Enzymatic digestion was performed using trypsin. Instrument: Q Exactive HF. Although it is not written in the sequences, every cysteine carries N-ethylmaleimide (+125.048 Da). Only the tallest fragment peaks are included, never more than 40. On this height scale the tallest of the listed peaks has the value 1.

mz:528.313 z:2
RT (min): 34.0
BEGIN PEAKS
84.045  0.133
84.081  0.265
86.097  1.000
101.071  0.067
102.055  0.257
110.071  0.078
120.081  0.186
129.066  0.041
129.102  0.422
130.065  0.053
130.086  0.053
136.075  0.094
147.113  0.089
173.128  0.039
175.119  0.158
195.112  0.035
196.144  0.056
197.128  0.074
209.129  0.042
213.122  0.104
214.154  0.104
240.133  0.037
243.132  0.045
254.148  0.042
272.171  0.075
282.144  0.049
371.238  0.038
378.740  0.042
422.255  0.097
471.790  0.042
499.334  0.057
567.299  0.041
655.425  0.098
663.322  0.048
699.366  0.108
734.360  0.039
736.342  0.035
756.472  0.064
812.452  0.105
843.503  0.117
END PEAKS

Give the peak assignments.
- 84.081: immonium K-NH3
- 175.119: y1
- 843.503: y8
- 213.122: b2
- 655.425: y6
- 422.255: y8++
- 272.171: y2
- 756.472: y7
- 499.334: y4
- 282.144: b3-H2O
- 471.790: y9++
- 378.740: y7++
- 371.238: y3
- 195.112: b2-H2O

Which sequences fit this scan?
[+42.0106]-AVSTGVKVPR [near certain]

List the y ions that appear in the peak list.
y1, y2, y3, y4, y6, y7, y8 and y9.

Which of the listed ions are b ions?
b2.

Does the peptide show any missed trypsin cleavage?
Yes, 1: after K7.